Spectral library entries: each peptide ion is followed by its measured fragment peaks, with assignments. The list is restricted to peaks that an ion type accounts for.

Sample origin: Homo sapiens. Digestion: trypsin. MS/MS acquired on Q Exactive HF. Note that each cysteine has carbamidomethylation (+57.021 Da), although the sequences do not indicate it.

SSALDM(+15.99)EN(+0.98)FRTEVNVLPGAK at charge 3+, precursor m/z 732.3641
155.082 5 int. PG
157.061 23 b2-H2O
157.134 13 int. AL-CO
159.076 5 int. SA
175.071 15 b2
185.129 7 int. AL
201.123 6 y2-NH3
218.151 5 y2
226.117 9 int. PGA
228.098 63 b3-H2O
246.107 32 b3
300.156 7 int. ALD
331.197 7 a4
354.214 5 y4-H2O
359.192 5 b4
372.224 100 y4
485.309 16 y5
665.878 20 y12(2+)
698.420 9 y7
723.397 10 y13(2+)
787.910 14 y14(2+)
797.489 5 y8
861.433 20 y15(2+)
886.942 26 y16-CH4SO(2+)
910.426 6 y16-NH3(2+)
918.944 51 y16(2+)
943.486 10 y17-CH4SO(2+)
975.491 17 y17(2+)
975.988 22 y17(2+) iso1
979.000 6 y18-CH4SO(2+)
979.508 7 y18-CH4SO(2+) iso1
1011.005 11 y18(2+)
1011.505 16 y18(2+) iso1
Match probability: 98%

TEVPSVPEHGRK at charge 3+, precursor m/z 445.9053
102.055 2 imm(E)
110.071 5 imm(H)
129.102 10 y1-H2O
157.097 5 int. PS-CO
167.081 19 int. PS-H2O
169.134 2 int. VP-CO
185.092 30 int. PS
197.129 2 int. VP
203.103 61 a2
213.086 2 b2-H2O
231.097 100 b2
266.150 25 int. VPS-H2O
284.160 18 int. VPS
330.165 7 b3
360.237 4 y3
362.198 8 y6(2+)
383.230 2 int. VPSV
411.733 2 y7(2+)
494.772 1 y9-H2O(2+)
497.294 12 y4
503.775 21 y9(2+)
553.305 3 y10(2+)
626.337 3 y5
723.389 96 y6
822.456 5 y7
909.497 12 y8
1006.532 2 y9
Match probability: 99%